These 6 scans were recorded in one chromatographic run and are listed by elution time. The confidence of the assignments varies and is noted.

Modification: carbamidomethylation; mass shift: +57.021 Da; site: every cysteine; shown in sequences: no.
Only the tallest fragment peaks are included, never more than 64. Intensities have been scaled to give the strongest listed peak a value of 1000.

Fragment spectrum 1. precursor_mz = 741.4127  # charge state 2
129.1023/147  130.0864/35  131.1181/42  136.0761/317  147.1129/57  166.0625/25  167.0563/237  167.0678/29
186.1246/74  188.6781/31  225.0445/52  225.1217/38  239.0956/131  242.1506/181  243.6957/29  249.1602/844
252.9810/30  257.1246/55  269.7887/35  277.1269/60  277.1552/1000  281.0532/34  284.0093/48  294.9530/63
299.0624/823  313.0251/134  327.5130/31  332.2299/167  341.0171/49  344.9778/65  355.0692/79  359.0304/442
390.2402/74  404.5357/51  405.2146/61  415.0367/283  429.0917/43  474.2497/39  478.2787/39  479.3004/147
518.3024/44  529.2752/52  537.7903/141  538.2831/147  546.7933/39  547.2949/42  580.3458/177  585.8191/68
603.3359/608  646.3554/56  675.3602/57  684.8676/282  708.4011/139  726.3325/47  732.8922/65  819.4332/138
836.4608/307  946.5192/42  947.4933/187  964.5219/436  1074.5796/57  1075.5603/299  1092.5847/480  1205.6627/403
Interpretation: LYLQQQQTFGKK
Reliability: high, 99%
Peak labels:
129.1023/147 [y1-H2O]  130.0864/35 [y1-NH3]  131.1181/42 [unknown]  136.0761/317 [imm Y]  147.1129/57 [y1]  166.0625/25 [unknown]  167.0563/237 [unknown]  167.0678/29 [unknown]
186.1246/74 [internal GK]  188.6781/31 [unknown]  225.0445/52 [unknown]  225.1217/38 [unknown]  239.0956/131 [unknown]  242.1506/181 [internal LQ]  243.6957/29 [unknown]  249.1602/844 [a2]
252.9810/30 [unknown]  257.1246/55 [internal QQ]  269.7887/35 [unknown]  277.1269/60 [unknown]  277.1552/1000 [b2]  281.0532/34 [unknown]  284.0093/48 [unknown]  294.9530/63 [unknown]
299.0624/823 [unknown]  313.0251/134 [unknown]  327.5130/31 [unknown]  332.2299/167 [y3]  341.0171/49 [unknown]  344.9778/65 [unknown]  355.0692/79 [unknown]  359.0304/442 [unknown]
390.2402/74 [b3]  404.5357/51 [unknown]  405.2146/61 [internal YLQ]  415.0367/283 [unknown]  429.0917/43 [unknown]  474.2497/39 [y8-NH3(2+)]  478.2787/39 [unknown]  479.3004/147 [y4]
518.3024/44 [b4]  529.2752/52 [unknown]  537.7903/141 [y9-H2O(2+)]  538.2831/147 [y9-NH3(2+)]  546.7933/39 [y9(2+)]  547.2949/42 [y9(2+) 13C]  580.3458/177 [y5]  585.8191/68 [unknown]
603.3359/608 [y10(2+)]  646.3554/56 [b5]  675.3602/57 [unknown]  684.8676/282 [y11(2+)]  708.4011/139 [y6]  726.3325/47 [unknown]  732.8922/65 [precursor-NH3(2+)]  819.4332/138 [y7-NH3]
836.4608/307 [y7]  946.5192/42 [y8-H2O]  947.4933/187 [y8-NH3]  964.5219/436 [y8]  1074.5796/57 [y9-H2O]  1075.5603/299 [y9-NH3]  1092.5847/480 [y9]  1205.6627/403 [y10]

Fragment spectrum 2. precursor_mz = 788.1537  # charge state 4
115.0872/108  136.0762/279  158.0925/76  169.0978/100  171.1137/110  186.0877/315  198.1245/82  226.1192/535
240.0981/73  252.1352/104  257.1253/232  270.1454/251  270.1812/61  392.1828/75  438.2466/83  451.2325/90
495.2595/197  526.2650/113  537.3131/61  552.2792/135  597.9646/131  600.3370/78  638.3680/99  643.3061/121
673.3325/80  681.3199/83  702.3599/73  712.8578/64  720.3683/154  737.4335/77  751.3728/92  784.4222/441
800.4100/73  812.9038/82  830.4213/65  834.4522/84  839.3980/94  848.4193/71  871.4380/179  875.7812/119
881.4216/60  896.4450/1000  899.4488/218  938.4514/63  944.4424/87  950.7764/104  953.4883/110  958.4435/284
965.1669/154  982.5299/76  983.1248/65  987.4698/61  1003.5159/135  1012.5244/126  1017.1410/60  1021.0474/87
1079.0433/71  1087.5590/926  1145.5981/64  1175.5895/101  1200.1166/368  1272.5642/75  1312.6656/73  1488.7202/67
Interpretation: NAAPATPQPQPATIPASLPRPDSPYSRPHD
Reliability: fairly high, 90%
Peak labels:
115.0872/108 [unknown]  136.0762/279 [imm Y]  158.0925/76 [a2]  169.0978/100 [internal AP]  171.1137/110 [unknown]  186.0877/315 [b2]  198.1245/82 [internal PQ-CO]  226.1192/535 [internal PQ]
240.0981/73 [b3-NH3]  252.1352/104 [internal PAT-H2O]  257.1253/232 [b3]  270.1454/251 [internal PAT]  270.1812/61 [unknown]  392.1828/75 [unknown]  438.2466/83 [unknown]  451.2325/90 [internal PQPQ]
495.2595/197 [internal PATPQ]  526.2650/113 [b6]  537.3131/61 [unknown]  552.2792/135 [unknown]  597.9646/131 [y16(3+)]  600.3370/78 [unknown]  638.3680/99 [unknown]  643.3061/121 [unknown]
673.3325/80 [unknown]  681.3199/83 [unknown]  702.3599/73 [unknown]  712.8578/64 [unknown]  720.3683/154 [unknown]  737.4335/77 [unknown]  751.3728/92 [b8]  784.4222/441 [unknown]
800.4100/73 [y22(3+)]  812.9038/82 [unknown]  830.4213/65 [b9-H2O]  834.4522/84 [unknown]  839.3980/94 [y15-NH3(2+)]  848.4193/71 [b9]  871.4380/179 [unknown]  875.7812/119 [unknown]
881.4216/60 [unknown]  896.4450/1000 [y16(2+)]  899.4488/218 [unknown]  938.4514/63 [unknown]  944.4424/87 [unknown]  950.7764/104 [unknown]  953.4883/110 [unknown]  958.4435/284 [y8]
965.1669/154 [y27(3+)]  982.5299/76 [unknown]  983.1248/65 [unknown]  987.4698/61 [unknown]  1003.5159/135 [y18(2+)]  1012.5244/126 [y29(3+)]  1017.1410/60 [unknown]  1021.0474/87 [unknown]
1079.0433/71 [y20-NH3(2+)]  1087.5590/926 [y20(2+)]  1145.5981/64 [unknown]  1175.5895/101 [unknown]  1200.1166/368 [y22(2+)]  1272.5642/75 [unknown]  1312.6656/73 [y24(2+)]  1488.7202/67 [unknown]

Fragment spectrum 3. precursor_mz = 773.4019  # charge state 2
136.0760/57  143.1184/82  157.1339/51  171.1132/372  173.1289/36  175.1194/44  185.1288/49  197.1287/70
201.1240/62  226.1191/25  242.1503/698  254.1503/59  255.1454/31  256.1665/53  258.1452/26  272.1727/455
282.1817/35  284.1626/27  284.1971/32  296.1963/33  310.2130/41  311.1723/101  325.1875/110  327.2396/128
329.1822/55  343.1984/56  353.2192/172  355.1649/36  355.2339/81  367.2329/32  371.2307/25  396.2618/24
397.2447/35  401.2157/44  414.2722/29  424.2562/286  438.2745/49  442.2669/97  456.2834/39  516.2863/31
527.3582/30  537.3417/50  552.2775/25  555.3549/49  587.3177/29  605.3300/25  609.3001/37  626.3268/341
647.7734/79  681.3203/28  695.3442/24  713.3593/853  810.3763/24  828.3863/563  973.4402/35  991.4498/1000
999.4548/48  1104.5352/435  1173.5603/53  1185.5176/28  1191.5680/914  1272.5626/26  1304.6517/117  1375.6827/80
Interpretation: VAALSLYDSPQEPR
Reliability: high, 99%
Peak labels:
136.0760/57 [imm Y]  143.1184/82 [a2]  157.1339/51 [internal AL-CO]  171.1132/372 [b2]  173.1289/36 [internal LS-CO]  175.1194/44 [y1]  185.1288/49 [internal AL]  197.1287/70 [unknown]
201.1240/62 [internal LS]  226.1191/25 [internal PQ]  242.1503/698 [b3]  254.1503/59 [unknown]  255.1454/31 [y2-NH3]  256.1665/53 [internal AAL]  258.1452/26 [unknown]  272.1727/455 [y2]
282.1817/35 [unknown]  284.1626/27 [unknown]  284.1971/32 [unknown]  296.1963/33 [unknown]  310.2130/41 [unknown]  311.1723/101 [unknown]  325.1875/110 [unknown]  327.2396/128 [a4]
329.1822/55 [unknown]  343.1984/56 [internal AALS]  353.2192/172 [unknown]  355.1649/36 [internal PQE]  355.2339/81 [b4]  367.2329/32 [unknown]  371.2307/25 [unknown]  396.2618/24 [unknown]
397.2447/35 [unknown]  401.2157/44 [y3]  414.2722/29 [a5]  424.2562/286 [b5-H2O]  438.2745/49 [unknown]  442.2669/97 [b5]  456.2834/39 [unknown]  516.2863/31 [unknown]
527.3582/30 [a6]  537.3417/50 [b6-H2O]  552.2775/25 [unknown]  555.3549/49 [b6]  587.3177/29 [unknown]  605.3300/25 [unknown]  609.3001/37 [y5-NH3]  626.3268/341 [y5]
647.7734/79 [unknown]  681.3203/28 [unknown]  695.3442/24 [y6-H2O]  713.3593/853 [y6]  810.3763/24 [y7-H2O]  828.3863/563 [y7]  973.4402/35 [y8-H2O]  991.4498/1000 [y8]
999.4548/48 [unknown]  1104.5352/435 [y9]  1173.5603/53 [y10-H2O]  1185.5176/28 [unknown]  1191.5680/914 [y10]  1272.5626/26 [unknown]  1304.6517/117 [y11]  1375.6827/80 [y12]

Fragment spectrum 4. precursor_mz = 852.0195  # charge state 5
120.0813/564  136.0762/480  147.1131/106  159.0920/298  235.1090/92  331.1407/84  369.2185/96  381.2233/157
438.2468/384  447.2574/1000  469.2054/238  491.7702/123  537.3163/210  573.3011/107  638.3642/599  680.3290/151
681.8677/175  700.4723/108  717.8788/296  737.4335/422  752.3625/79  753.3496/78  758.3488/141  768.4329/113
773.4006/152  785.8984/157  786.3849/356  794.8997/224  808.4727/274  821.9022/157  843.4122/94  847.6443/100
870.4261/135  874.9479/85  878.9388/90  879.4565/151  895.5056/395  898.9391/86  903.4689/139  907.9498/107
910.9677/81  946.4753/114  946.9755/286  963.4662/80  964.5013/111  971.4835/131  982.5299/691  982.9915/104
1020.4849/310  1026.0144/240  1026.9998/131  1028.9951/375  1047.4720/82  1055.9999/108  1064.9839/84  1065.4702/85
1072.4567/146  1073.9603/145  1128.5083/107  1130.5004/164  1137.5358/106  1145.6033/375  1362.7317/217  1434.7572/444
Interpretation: [Acetyl]-LAFPGQRKELSGPEGKQSRPCMEENELYSSAVTVGPHK
Reliability: fairly high, 90%
Peak labels:
120.0813/564 [imm F]  136.0762/480 [imm Y]  147.1131/106 [y1]  159.0920/298 [unknown]  235.1090/92 [unknown]  331.1407/84 [unknown]  369.2185/96 [y7(2+)]  381.2233/157 [y3]
438.2468/384 [y4]  447.2574/1000 [unknown]  469.2054/238 [unknown]  491.7702/123 [y10(2+)]  537.3163/210 [y5]  573.3011/107 [y11(2+)]  638.3642/599 [y6]  680.3290/151 [unknown]
681.8677/175 [unknown]  700.4723/108 [unknown]  717.8788/296 [unknown]  737.4335/422 [y7]  752.3625/79 [unknown]  753.3496/78 [unknown]  758.3488/141 [unknown]  768.4329/113 [unknown]
773.4006/152 [unknown]  785.8984/157 [unknown]  786.3849/356 [unknown]  794.8997/224 [unknown]  808.4727/274 [y8]  821.9022/157 [unknown]  843.4122/94 [unknown]  847.6443/100 [unknown]
870.4261/135 [unknown]  874.9479/85 [unknown]  878.9388/90 [unknown]  879.4565/151 [unknown]  895.5056/395 [y9]  898.9391/86 [unknown]  903.4689/139 [unknown]  907.9498/107 [unknown]
910.9677/81 [unknown]  946.4753/114 [unknown]  946.9755/286 [unknown]  963.4662/80 [unknown]  964.5013/111 [unknown]  971.4835/131 [unknown]  982.5299/691 [y10]  982.9915/104 [unknown]
1020.4849/310 [unknown]  1026.0144/240 [unknown]  1026.9998/131 [unknown]  1028.9951/375 [unknown]  1047.4720/82 [unknown]  1055.9999/108 [unknown]  1064.9839/84 [unknown]  1065.4702/85 [unknown]
1072.4567/146 [unknown]  1073.9603/145 [unknown]  1128.5083/107 [unknown]  1130.5004/164 [unknown]  1137.5358/106 [unknown]  1145.6033/375 [y11]  1362.7317/217 [unknown]  1434.7572/444 [unknown]

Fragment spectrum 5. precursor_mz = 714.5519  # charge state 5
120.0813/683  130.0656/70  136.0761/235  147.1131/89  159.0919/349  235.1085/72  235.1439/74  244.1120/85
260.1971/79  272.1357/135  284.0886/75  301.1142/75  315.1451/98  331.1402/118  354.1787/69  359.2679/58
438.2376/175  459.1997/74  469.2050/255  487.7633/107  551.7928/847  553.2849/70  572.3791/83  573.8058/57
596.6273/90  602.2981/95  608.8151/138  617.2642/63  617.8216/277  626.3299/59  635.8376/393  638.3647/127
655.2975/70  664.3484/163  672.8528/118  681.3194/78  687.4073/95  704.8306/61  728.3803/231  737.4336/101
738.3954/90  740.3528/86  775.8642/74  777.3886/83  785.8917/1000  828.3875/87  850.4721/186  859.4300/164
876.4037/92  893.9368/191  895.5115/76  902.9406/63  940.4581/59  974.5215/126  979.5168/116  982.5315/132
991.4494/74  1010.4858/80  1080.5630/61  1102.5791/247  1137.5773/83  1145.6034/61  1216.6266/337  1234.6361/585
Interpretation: RDPAGLQHVQPAGQDFSASGWQPGTEYDNVVLK at M+1
Reliability: medium, 70%
Competing matches: RDPAGLQHVQPAGQDFSASGWQ[Deamidated]PGTEYDNVVLK, very low, 20%
Peak labels (top candidate):
120.0813/683 [imm F]  130.0656/70 [unknown]  136.0761/235 [imm Y]  147.1131/89 [y1]  159.0919/349 [imm W]  235.1085/72 [internal FS]  235.1439/74 [unknown]  244.1120/85 [unknown]
260.1971/79 [y2]  272.1357/135 [b2]  284.0886/75 [unknown]  301.1142/75 [internal GQD]  315.1451/98 [internal WQ]  331.1402/118 [internal SGW]  354.1787/69 [internal QPAG]  359.2679/58 [y3]
438.2376/175 [unknown]  459.1997/74 [internal SGWQ]  469.2050/255 [internal PAGQD]  487.7633/107 [b9(2+)]  551.7928/847 [b10(2+)]  553.2849/70 [unknown]  572.3791/83 [y5]  573.8058/57 [unknown]
596.6273/90 [unknown]  602.2981/95 [b17(3+)]  608.8151/138 [y11-H2O(2+)]  617.2642/63 [unknown]  617.8216/277 [y11(2+)]  626.3299/59 [unknown]  635.8376/393 [b12(2+)]  638.3647/127 [unknown]
655.2975/70 [unknown]  664.3484/163 [b13(2+)]  672.8528/118 [y12-H2O(2+)]  681.3194/78 [unknown]  687.4073/95 [y6]  704.8306/61 [unknown]  728.3803/231 [b14(2+)]  737.4336/101 [unknown]
738.3954/90 [b7]  740.3528/86 [unknown]  775.8642/74 [unknown]  777.3886/83 [b15-NH3(2+)]  785.8917/1000 [b15(2+)]  828.3875/87 [unknown]  850.4721/186 [y7]  859.4300/164 [b16(2+)]
876.4037/92 [unknown]  893.9368/191 [b17-H2O(2+)]  895.5115/76 [unknown]  902.9406/63 [b17(2+)]  940.4581/59 [unknown]  974.5215/126 [b9]  979.5168/116 [y8]  982.5315/132 [unknown]
991.4494/74 [unknown]  1010.4858/80 [b20(2+)]  1080.5630/61 [y9]  1102.5791/247 [b10]  1137.5773/83 [y10]  1145.6034/61 [unknown]  1216.6266/337 [y11-H2O]  1234.6361/585 [y11]

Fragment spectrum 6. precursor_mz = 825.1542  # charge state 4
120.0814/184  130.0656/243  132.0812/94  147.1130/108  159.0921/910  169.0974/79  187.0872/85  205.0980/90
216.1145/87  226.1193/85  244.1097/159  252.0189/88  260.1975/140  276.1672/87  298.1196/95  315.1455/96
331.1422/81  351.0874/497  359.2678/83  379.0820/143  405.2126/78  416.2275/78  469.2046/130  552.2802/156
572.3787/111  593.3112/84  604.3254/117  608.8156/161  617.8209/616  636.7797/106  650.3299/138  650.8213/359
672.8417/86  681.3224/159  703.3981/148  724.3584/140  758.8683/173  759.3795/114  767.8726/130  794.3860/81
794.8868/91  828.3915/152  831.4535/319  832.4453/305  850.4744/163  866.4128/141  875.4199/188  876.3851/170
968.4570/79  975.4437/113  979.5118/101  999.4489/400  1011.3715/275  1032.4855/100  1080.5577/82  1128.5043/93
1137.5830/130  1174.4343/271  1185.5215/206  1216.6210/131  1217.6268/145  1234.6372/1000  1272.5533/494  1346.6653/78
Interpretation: PAGLQHVQPAGQ[Deamidated]DFSASGWQPGTEYDNVVLK
Reliability: fairly high, 95%
Competing matches: PAGLQHVQ[Deamidated]PAGQDFSASGWQPGTEYDNVVLK, very low, 5%
Peak labels (top candidate):
120.0814/184 [imm F]  130.0656/243 [unknown]  132.0812/94 [unknown]  147.1130/108 [y1]  159.0921/910 [imm W]  169.0974/79 [b2]  187.0872/85 [unknown]  205.0980/90 [unknown]
216.1145/87 [internal GW-CO]  226.1193/85 [b3]  244.1097/159 [internal GW]  252.0189/88 [unknown]  260.1975/140 [y2]  276.1672/87 [unknown]  298.1196/95 [unknown]  315.1455/96 [internal WQ]
331.1422/81 [internal SGW]  351.0874/497 [unknown]  359.2678/83 [y3]  379.0820/143 [unknown]  405.2126/78 [unknown]  416.2275/78 [b8(2+)]  469.2046/130 [unknown]  552.2802/156 [unknown]
572.3787/111 [y5]  593.3112/84 [b12(2+)]  604.3254/117 [b6]  608.8156/161 [y11-H2O(2+)]  617.8209/616 [y11(2+)]  636.7797/106 [unknown]  650.3299/138 [unknown]  650.8213/359 [b13(2+)]
672.8417/86 [y12-H2O(2+)]  681.3224/159 [unknown]  703.3981/148 [b7]  724.3584/140 [b14(2+)]  758.8683/173 [b15-H2O(2+)]  759.3795/114 [unknown]  767.8726/130 [b15(2+)]  794.3860/81 [b16-H2O(2+)]
794.8868/91 [b16-NH3(2+)]  828.3915/152 [unknown]  831.4535/319 [b8]  832.4453/305 [unknown]  850.4744/163 [y7]  866.4128/141 [b18-H2O(2+)]  875.4199/188 [b18(2+)]  876.3851/170 [unknown]
968.4570/79 [b19(2+)]  975.4437/113 [unknown]  979.5118/101 [y8]  999.4489/400 [unknown]  1011.3715/275 [unknown]  1032.4855/100 [b20(2+)]  1080.5577/82 [y9]  1128.5043/93 [unknown]
1137.5830/130 [y10]  1174.4343/271 [unknown]  1185.5215/206 [unknown]  1216.6210/131 [y11-H2O]  1217.6268/145 [y11-NH3]  1234.6372/1000 [y11]  1272.5533/494 [unknown]  1346.6653/78 [unknown]

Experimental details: Sample from Homo sapiens. Which fragmentation method? HCD.